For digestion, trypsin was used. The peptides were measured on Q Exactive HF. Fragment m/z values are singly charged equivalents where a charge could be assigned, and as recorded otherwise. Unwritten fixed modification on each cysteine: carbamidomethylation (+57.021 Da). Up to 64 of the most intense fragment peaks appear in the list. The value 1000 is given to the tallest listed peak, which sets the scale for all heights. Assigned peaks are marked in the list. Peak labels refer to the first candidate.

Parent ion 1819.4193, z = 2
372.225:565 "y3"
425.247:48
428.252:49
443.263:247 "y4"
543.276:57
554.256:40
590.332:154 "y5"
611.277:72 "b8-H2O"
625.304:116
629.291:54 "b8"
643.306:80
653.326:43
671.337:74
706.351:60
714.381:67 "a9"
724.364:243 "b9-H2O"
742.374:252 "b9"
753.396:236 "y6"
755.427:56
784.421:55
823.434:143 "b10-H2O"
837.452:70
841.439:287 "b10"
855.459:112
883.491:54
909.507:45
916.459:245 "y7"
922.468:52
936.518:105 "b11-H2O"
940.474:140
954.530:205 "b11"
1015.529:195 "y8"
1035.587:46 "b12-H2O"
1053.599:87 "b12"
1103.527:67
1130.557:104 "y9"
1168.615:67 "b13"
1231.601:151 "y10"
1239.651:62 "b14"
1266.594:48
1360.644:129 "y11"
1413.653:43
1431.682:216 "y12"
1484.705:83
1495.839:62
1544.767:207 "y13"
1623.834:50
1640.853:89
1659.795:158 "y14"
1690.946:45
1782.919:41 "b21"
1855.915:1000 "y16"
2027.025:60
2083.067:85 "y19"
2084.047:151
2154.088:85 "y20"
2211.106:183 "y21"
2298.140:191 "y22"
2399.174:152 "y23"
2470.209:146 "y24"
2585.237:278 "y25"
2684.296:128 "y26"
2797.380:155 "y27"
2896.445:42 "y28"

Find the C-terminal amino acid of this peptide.
Lysine [K].

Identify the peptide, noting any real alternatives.
VAGADAGSLVLVDATSGAGGLPVDIAETDVYYFAPQK
Chance of being right: 99%
Could also be: nothing close

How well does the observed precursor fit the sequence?
Error +1.1 ppm vs. calculated m/z 1819.4172.

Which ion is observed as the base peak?
The ion at m/z 1855.915 is y16, corresponding to the last 16 residues (PVDIAETDVYYFAPQK), charge 1+.

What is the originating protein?
Phosphoserine aminotransferase (serC2, A0ABY3Z034), residues 160 to 196.